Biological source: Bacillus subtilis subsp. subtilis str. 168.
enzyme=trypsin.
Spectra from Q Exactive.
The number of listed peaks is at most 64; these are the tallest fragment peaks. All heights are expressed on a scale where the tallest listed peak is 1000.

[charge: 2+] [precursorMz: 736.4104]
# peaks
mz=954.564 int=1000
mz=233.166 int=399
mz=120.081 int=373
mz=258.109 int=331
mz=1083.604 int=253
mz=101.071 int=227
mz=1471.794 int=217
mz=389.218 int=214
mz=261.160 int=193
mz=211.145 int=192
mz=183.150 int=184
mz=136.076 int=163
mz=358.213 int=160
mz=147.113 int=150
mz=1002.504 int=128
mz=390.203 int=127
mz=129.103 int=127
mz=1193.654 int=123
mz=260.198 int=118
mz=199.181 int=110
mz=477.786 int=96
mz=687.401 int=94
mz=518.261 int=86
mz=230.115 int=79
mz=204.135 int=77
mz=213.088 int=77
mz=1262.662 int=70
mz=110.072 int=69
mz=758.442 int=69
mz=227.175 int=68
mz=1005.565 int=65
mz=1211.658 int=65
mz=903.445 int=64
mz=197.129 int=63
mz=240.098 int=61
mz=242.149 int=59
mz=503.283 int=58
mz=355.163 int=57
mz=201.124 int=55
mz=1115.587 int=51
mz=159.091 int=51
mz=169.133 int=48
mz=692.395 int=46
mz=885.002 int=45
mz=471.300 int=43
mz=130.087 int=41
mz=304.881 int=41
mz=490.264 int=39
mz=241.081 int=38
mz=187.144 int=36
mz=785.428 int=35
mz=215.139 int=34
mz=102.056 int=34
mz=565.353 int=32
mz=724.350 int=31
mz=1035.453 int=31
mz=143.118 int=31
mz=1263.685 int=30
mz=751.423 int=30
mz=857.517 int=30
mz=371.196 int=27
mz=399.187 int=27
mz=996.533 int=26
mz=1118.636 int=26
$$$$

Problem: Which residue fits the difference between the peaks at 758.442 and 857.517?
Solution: Taking the difference yields 99.075, in agreement with valine (V), residue mass 99.068.

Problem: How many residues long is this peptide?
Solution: Residue count: 14.

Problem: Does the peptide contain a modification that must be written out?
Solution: No, there is none to report.

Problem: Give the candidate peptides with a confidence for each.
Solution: FLQEPVAALLGEGK 99%

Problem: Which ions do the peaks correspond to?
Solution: imm Q 101.071 | imm E 102.056 | imm F 120.081 | y1-H2O+ 129.103 | y1-NH3+ 130.087 | y1+ 147.113 | internal PV-CO 169.133 | internal PV 197.129 | internal LL-CO 199.181 | y2+ 204.135 | internal LL 227.175 | internal QE-CO 230.115 | a2+ 233.166 | internal QE-H2O 240.098 | internal LQ 242.149 | internal QE 258.109 | b2+ 261.160 | internal QEP 355.163 | internal LQE 371.196 | b3+ 389.218 | y4+ 390.203 | y10++ 477.786 | a4+ 490.264 | y5+ 503.283 | b4+ 518.261 | y7+ 687.401 | y8+ 758.442 | b7+ 785.428 | y9+ 857.517 | y10+ 954.564 | y11+ 1083.604 | y12-H2O+ 1193.654 | y12+ 1211.658

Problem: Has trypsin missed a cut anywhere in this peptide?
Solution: Zero missed sites.

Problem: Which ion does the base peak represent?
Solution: At m/z 954.564: y10+, corresponding to the last 10 residues (PVAALLGEGK), charge 1+.

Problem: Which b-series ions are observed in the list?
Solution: b2, b3, b4 and b7.

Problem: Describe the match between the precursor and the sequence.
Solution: Calc. m/z 736.4114, error -1.3 ppm.